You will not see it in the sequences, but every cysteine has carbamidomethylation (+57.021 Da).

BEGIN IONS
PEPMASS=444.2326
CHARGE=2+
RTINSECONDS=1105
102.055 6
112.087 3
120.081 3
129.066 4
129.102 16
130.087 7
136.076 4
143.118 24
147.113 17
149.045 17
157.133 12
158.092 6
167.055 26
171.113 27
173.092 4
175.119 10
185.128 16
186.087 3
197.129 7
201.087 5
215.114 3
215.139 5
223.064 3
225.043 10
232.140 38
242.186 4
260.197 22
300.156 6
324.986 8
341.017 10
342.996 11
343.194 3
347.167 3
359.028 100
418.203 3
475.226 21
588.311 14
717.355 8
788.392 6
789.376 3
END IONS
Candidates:
1) VAEIGADGR - 0.99
Molecular formula: C36H62N12O14; Mass error: -0.2 ppm; Explained intensity: 36%; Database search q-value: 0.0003; Protein match: Purine-rich binding protein-alpha, isoform B (Pur-alpha, Q9V4D9); Neutral mass: 886.451 Da; Residues the ladder does not order: none
Peaks accounted for: {"y1": 175.119, "y2": 232.140, "y3": 347.167, "y4": 418.203, "y5": 475.226, "y6": 588.311, "y7": 717.355, "y8": 788.392, "b2": 171.113, "b3": 300.156, "y1-17": 158.092, "y2-17": 215.114, "a2": 143.118, "E immonium": 102.055, "R-17 immonium": 112.087}

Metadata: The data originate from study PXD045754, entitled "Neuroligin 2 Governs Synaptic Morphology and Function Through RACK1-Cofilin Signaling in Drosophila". Species: Drosophila melanogaster. Pull-down of protein complexes from Drosophila adult head lysates with GFP-Trap agarose or GST antibody plus Protein A/G agarose; trypsin digestion; LC-MS/MS on Q Exactive; searched against UniProt Drosophila proteins. Conditions of this sample: extract: affinity pull-down. Digestion protease: trypsin. MS2 spectra: HCD, acquired on Q Exactive.